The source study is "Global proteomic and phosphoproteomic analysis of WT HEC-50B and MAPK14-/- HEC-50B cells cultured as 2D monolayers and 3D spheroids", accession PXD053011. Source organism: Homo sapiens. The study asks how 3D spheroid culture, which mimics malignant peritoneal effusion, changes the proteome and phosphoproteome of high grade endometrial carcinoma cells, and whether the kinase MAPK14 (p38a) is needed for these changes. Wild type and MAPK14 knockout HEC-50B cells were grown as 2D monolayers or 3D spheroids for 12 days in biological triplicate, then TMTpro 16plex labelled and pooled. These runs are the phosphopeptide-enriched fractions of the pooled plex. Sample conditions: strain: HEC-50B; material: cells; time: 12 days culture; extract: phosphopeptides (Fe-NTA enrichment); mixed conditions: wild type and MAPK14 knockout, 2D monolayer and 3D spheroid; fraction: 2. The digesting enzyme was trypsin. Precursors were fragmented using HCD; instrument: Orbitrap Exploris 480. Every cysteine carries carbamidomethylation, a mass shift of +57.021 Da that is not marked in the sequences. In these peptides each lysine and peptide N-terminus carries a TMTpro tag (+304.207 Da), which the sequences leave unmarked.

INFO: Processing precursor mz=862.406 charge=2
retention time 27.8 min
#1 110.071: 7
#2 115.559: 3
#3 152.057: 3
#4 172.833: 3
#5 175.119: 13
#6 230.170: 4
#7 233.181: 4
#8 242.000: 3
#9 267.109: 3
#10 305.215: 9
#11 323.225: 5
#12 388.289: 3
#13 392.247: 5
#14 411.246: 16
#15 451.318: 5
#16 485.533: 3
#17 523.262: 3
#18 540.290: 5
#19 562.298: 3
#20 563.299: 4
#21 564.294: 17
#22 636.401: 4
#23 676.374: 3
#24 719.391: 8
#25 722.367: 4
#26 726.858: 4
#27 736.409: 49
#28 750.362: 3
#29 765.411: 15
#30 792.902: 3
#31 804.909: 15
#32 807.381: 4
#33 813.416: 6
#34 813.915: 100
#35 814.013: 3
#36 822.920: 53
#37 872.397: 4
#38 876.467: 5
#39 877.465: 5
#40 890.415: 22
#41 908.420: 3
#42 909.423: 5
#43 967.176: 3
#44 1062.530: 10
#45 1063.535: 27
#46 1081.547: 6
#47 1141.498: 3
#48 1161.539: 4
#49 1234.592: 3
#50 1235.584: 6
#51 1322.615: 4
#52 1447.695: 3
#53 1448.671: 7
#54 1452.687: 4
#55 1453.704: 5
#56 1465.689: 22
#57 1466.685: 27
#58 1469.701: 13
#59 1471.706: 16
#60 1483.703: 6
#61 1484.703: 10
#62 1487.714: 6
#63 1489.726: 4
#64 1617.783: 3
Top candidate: SGDGEGT[+79.9663]PVEHVR
Certainty: very high
Chemical formula: C62[13C]7H112N19[15N]2O28P
Calculated mass: 1722.7899 Da
Explained intensity: 31%
Bonds covered: 8 of 12
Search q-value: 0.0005
Protein: Cytoplasmic FMR1-interacting protein 1 (CYFIP1, Q7L576)
Species: Homo sapiens
Measured neutral mass: 1722.797 Da
Residues the ladder does not order: G2-D3, G4-E5, P8-V9, H11-V12
Fragment annotation: [(175.119, "y1"), (411.246, "y3"), (540.290, "y4"), (736.409, "y6"), (392.247, "b1"), (564.294, "b3"), (750.362, "b5"), (807.381, "b6"), (523.262, "y4-NH3"), (719.391, "y6-NH3"), (876.467, "y8-H3PO4"), (1062.530, "y10-H3PO4"), (1234.592, "y12-H3PO4"), (890.415, "b7-H3PO4"), (722.367, "a5"), (813.416, "parent-H3PO4 2+"), (562.298, "PVEHV internal"), (110.071, "imm. H"), (305.215, "cleaved tag"), (877.465, "y8-H3PO4 isotope")]